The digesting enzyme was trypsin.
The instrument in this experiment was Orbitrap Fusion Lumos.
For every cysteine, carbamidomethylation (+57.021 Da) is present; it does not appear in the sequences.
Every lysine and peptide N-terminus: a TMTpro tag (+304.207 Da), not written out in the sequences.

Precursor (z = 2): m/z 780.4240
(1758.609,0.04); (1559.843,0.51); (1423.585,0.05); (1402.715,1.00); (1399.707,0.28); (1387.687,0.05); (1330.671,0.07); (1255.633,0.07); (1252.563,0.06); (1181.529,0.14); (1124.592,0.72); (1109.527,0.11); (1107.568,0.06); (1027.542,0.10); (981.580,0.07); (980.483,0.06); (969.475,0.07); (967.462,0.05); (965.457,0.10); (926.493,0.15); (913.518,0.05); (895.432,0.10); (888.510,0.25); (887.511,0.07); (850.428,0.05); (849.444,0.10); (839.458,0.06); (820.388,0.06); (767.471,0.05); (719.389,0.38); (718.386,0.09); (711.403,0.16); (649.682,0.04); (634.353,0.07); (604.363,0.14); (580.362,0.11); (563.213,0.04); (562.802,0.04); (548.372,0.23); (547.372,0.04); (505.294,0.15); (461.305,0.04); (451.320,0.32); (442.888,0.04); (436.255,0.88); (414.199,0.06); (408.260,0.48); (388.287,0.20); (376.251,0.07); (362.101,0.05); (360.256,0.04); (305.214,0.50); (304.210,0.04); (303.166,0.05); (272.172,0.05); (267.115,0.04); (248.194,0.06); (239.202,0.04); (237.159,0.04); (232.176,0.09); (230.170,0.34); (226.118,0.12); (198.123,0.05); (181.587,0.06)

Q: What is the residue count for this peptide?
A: A total of 8 residues.

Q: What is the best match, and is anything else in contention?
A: MPTSQMEK
Certainty: high, 99%

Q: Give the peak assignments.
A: 451.320 = y(1) +K | 580.362 = y(2) +E | 711.403 = y(3) +M | 839.458 = y(4) +Q | 926.493 = y(5) +S | 1027.542 = y(6) +T | 1124.592 = y(7) +P | 562.802 = y(7)^2 | 436.255 = b(1) +M | 634.353 = b(3) +PT | 849.444 = b(5) +SQ | 980.483 = b(6) +M | 1109.527 = b(7) +E | 1107.568 = y(7)-NH3 | 408.260 = a(1) | 1559.843 = parent | 414.199 = internal-PTSQ | 305.214 = intact tag
Further peaks fit a co-eluting peptide: AEVDMDTDAPQVSHKPGGEPK, 4+, precursor 780.92. Ions: 505.294 = b(2) | 548.372 = y(2) | 604.363 = b(3) | 719.389 = b(4) | 850.428 = b(5) | 888.510 = y(6) | 965.457 = b(6) | 1181.529 = b(8) | 1252.563 = b(9)